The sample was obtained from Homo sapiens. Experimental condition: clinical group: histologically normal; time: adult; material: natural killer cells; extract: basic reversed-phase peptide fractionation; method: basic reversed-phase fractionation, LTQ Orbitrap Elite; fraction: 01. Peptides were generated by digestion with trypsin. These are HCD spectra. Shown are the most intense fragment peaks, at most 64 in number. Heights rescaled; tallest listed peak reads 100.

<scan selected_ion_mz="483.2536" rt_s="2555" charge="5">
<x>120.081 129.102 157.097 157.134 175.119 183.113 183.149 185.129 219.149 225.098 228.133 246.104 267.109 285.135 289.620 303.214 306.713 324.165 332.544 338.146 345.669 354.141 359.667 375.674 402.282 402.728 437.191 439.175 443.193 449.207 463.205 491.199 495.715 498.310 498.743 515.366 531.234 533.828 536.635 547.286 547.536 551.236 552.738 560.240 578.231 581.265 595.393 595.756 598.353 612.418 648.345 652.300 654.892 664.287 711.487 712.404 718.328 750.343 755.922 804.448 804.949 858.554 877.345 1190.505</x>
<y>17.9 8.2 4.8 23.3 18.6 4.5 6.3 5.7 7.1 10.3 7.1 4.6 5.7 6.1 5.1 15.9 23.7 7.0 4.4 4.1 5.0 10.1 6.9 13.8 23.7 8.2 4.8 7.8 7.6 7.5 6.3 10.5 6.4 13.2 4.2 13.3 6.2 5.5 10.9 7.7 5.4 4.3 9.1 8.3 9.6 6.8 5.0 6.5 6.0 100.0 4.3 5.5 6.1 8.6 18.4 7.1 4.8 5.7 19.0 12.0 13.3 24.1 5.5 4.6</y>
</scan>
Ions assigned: {"120.081": "imm. F", "175.119": "y1", "225.098": "SH internal", "228.133": "b2", "267.109": "HE internal", "285.135": "HF internal", "303.214": "y2", "306.713": "y5^2", "332.544": "y8^3", "338.146": "EAH internal", "354.141": "SHE internal", "359.667": "b6^2", "402.282": "y3", "491.199": "SHEH internal", "498.310": "y8^2", "515.366": "y4", "533.828": "y9^2", "536.635": "y14^3", "552.738": "b10^2", "581.265": "b5", "595.393": "y5-17", "598.353": "y10^2", "612.418": "y5", "654.892": "y11^2", "711.487": "y6", "712.404": "y12^2", "718.328": "b6", "755.922": "y13^2", "804.448": "y14^2", "804.949": "y14^2 isotope", "858.554": "y7"}
Peptide matches:
- (carb)-AISHEHSPSDLEAHFVPLVKR [near certain]
Elemental formula: C107H166N32O32
Source protein: Serine/threonine-protein phosphatase 2A 65 kDa regulatory subunit A alpha isoform (PPP2R1A, P30153)
Position in protein: 114-134
Observed mass: 2411.232 Da